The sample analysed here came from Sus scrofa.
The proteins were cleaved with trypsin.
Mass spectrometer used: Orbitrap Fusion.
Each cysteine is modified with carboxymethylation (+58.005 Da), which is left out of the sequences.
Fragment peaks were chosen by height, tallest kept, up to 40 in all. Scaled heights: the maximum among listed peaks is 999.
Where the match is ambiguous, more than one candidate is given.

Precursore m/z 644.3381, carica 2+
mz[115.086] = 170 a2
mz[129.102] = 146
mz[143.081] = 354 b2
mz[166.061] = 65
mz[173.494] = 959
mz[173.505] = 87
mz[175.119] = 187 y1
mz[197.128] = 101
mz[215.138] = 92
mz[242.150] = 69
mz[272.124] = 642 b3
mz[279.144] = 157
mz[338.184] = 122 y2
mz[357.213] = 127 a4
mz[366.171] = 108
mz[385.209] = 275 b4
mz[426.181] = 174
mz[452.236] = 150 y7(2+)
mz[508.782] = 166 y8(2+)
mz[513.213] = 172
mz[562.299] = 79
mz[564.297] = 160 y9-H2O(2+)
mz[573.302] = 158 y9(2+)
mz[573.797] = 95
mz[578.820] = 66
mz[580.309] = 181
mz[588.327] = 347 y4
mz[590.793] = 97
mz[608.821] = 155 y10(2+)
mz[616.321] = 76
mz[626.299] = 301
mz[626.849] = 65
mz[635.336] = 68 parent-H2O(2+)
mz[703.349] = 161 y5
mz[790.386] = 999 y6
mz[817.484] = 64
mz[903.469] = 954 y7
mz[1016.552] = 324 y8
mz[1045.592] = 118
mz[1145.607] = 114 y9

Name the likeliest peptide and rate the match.
AAEILSDHIYR, very strong

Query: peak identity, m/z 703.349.
The peak at m/z 703.349 is assigned to y5, which represents the last 5 residues (DHIYR), charge 1+.

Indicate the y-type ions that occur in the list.
y1, y2, y4, y5, y6, y7, y8, y9 and y10.